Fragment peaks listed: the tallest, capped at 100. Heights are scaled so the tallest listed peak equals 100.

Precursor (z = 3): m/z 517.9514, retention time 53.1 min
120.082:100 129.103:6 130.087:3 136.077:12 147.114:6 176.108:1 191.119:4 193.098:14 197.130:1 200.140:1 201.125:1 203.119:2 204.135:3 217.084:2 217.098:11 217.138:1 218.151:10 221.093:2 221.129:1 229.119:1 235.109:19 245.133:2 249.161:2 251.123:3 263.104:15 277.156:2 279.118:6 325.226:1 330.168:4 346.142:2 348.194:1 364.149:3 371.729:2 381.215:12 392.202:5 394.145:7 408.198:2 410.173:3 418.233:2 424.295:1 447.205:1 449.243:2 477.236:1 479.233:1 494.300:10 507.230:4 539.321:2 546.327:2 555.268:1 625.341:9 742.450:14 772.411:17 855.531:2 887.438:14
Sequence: GYFTDLIPVKVDGK
Certainty: very strong, 99%
Chemical formula: C73H114N16O21
Monoisotopic mass: 1550.8344 Da
Share of listed intensity explained: 53%
Bonds covered: 7 of 13
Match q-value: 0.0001
Peak identities: [(147.11, "y1"), (204.14, "y2"), (418.23, "y4"), (546.33, "y5"), (742.45, "y7"), (371.73, "y7(2+)"), (855.53, "y8"), (221.09, "b2"), (129.10, "y1-18"), (130.09, "y1-17"), (193.10, "a2"), (197.13, "PV internal"), (201.13, "DL-28 internal"), (217.08, "TD internal"), (229.12, "DL internal"), (325.23, "PVK internal"), (330.17, "TDL internal"), (346.14, "FTD-18 internal"), (364.15, "FTD internal"), (424.30, "PVKV internal"), (477.24, "FTDL internal"), (539.32, "PVKVD internal"), (120.08, "immonium F"), (136.08, "immonium Y")]

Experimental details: The sample derives from Trichoplusia ni. Recorded for this sample: strain: High Five cells; material: purified recombinant human UBR4/KCMF1/CALM1 complex with copurified insect proteins; extract: HisTrap affinity and size-exclusion purification. Proteins were subjected to digestion with trypsin. Instrument: Orbitrap Exploris 480, HCD.